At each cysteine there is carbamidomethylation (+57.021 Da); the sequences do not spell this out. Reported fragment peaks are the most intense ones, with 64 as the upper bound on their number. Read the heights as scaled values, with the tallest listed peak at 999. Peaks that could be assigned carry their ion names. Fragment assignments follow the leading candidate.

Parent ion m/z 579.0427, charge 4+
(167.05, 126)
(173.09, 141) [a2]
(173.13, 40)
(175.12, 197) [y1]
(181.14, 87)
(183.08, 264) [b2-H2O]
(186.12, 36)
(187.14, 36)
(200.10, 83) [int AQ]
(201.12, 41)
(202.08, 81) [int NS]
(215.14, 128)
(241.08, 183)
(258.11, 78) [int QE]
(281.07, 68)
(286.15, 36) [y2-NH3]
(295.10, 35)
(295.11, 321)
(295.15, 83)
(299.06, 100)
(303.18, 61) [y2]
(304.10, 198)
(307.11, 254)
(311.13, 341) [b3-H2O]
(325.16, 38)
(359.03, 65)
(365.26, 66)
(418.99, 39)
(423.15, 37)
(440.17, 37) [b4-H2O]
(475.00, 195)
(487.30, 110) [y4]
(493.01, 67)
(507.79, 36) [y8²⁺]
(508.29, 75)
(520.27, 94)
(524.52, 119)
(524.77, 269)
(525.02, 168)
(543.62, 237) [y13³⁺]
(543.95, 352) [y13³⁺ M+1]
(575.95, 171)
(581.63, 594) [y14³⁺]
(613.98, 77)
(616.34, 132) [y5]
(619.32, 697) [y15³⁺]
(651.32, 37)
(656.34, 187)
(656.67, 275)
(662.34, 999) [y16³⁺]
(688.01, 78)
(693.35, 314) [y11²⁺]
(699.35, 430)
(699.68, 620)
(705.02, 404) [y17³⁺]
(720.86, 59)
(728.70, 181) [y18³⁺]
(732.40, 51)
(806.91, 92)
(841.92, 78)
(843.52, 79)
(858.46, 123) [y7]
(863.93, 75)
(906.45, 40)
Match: EAQELNSRNQERLEEALQR (confidence 99%)
Mods: none
Elemental formula: C93H157N33O36
Calculated mass: 2312.1469 Da
Explained intensity: 51%
Source protein: Laminin subunit alpha-5 (LAMA5, O15230)
Species: Homo sapiens
Residues whose order the peaks leave open: S7-R8, N9-E11, L13-E14, A16-L17

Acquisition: Sample origin: Homo sapiens. Conditioned medium (secretome) from SILAC-labelled POPX2-knockdown and control MDA-MB-231 cells, mixed, fractionated into 10 fractions, digested and analysed by LC-MS/MS on a Q Exactive. Sample details: strain: MDA-MB-231; material: conditioned medium (secretome); method: SILAC, Q Exactive. The peptides come from proteins digested with trypsin. Ions fragmented via HCD.